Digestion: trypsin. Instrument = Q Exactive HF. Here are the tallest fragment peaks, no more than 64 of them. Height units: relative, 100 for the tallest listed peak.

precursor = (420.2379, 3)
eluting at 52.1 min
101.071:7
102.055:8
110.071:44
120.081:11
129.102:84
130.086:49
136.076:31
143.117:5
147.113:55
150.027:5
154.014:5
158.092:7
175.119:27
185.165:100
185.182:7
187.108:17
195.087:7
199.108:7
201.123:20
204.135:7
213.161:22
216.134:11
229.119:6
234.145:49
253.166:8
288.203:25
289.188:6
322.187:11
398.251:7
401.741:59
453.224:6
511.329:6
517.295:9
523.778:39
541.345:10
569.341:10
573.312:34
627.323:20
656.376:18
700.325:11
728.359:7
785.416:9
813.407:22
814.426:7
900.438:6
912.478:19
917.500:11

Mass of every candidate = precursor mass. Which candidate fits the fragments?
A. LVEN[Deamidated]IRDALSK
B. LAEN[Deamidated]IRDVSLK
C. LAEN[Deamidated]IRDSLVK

Answer: A
For the b and y ions, the match counts are 8 for A, 4 for B and 4 for C.

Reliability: confident, 99%
Peak identities: immonium E 102.055, y1-H2O 129.102, y1-NH3 130.086, y1 147.113, a2 185.165, y4-NH3(2+) 201.123, b2 213.161, y2-H2O 216.134, VE internal 229.119, y2 234.145, y7(2+) 401.741, y9(2+) 523.778, y10(2+) 573.312, b8 912.478, y8 917.500